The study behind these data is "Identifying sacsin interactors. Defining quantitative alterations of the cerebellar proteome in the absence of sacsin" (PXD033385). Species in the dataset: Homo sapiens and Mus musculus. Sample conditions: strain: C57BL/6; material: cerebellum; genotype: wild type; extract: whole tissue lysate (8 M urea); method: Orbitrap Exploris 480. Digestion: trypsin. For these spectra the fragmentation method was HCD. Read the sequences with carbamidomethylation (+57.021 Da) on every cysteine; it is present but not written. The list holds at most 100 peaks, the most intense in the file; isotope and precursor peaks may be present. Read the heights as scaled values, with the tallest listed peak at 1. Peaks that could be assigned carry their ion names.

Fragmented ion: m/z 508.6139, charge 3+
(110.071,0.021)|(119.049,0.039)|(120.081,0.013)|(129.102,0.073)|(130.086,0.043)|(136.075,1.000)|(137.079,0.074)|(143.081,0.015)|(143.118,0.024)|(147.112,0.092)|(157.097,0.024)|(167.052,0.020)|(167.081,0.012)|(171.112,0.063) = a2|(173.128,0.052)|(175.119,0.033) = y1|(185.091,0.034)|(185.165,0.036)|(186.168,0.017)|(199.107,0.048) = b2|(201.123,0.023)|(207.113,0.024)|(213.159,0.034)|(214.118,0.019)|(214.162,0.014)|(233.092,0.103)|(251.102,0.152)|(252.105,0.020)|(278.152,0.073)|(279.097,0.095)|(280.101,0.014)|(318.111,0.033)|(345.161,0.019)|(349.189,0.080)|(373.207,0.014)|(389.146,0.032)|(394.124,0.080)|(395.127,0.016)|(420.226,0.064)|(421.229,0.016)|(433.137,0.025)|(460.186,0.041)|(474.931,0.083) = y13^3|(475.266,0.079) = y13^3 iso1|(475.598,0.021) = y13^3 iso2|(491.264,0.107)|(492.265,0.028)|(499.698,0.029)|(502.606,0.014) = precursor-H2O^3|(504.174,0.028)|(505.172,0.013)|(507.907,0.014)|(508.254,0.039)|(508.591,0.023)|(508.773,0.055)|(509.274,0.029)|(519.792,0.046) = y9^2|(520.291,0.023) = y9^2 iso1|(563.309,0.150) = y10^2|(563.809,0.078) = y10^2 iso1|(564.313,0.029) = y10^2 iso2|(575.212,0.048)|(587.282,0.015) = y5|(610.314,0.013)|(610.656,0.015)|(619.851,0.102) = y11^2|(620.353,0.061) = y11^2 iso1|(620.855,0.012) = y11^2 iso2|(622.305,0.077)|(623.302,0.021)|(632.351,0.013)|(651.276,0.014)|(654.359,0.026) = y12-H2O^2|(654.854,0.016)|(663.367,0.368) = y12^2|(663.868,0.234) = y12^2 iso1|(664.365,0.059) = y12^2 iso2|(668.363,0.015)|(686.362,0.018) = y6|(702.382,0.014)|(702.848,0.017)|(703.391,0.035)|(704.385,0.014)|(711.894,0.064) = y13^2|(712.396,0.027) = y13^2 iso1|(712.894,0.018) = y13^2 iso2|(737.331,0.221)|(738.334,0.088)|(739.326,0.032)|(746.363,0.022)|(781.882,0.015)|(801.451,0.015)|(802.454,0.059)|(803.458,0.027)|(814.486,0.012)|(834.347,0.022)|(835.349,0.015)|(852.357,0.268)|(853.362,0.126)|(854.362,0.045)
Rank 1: TPSISPVRVSPNNR
Confidence: secure, 99%
Modifications: none
Formula: C64H110N22O21
Theoretical neutral mass: 1522.8216 Da
Mass error: -1.1 ppm
Bond coverage: 8 of 13
Looks chimeric with: YDDMAAAMK [z=2] - y1 147.112, y2 278.152, b2 279.097, y3 349.189, b3 394.124, y4 420.226, y5 491.264, y6 622.305, y7 737.331, y8 852.357